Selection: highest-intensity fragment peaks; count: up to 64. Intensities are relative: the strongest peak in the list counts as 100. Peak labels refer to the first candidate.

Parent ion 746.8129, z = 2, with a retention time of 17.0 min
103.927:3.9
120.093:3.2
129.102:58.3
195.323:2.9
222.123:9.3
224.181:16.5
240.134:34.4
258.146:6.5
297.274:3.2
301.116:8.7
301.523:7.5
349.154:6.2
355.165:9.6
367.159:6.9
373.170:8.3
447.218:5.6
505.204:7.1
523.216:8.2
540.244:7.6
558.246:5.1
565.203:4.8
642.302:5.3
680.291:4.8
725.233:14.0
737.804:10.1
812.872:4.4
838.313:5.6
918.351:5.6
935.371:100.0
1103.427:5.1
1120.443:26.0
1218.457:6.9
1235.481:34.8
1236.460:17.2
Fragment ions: b2-H2O 240.13 | b2 258.15 | N[Deamidated]GQ internal 301.12 | b3-H2O 355.17 | b3 373.17 | y8-H2O²⁺ 523.22 | b5-H2O 540.24 | b5 558.25 | y4 565.20 | PIC[Carbamidomethyl]RD internal 642.30 | b11²⁺ 680.29 | y5 725.23 | parent-H2O²⁺ 737.80 | y6 838.31 | y7-NH3 918.35 | y7 935.37 | y9-NH3 1103.43 | y9 1120.44 | y10-NH3 1218.46 | y10 1235.48
Match: EKN[Deamidated]GQPIC[Carbamidomethyl]RDC[Carbamidomethyl]D (confidence 99%)
Modifications: deamidation on N3, carbamidomethylation on C8 and carbamidomethylation on C11
Calculated monoisotopic mass: 1491.6082 Da
Error: +2.0 ppm
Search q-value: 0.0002
Protein: DUF4193 domain-containing protein (OGH68_27990, A0ABY6IGF3)
Position in protein: 87-98
Taxon: Streptomyces peucetius
Precursor neutral mass: 1491.611 Da

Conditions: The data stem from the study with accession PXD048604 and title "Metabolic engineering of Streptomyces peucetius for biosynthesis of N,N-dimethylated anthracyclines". Organism(s): Streptomyces peucetius subsp. caesius. Proteins were proteolysed with trypsin. The instrument in this experiment was Q Exactive HF; ions were fragmented by HCD.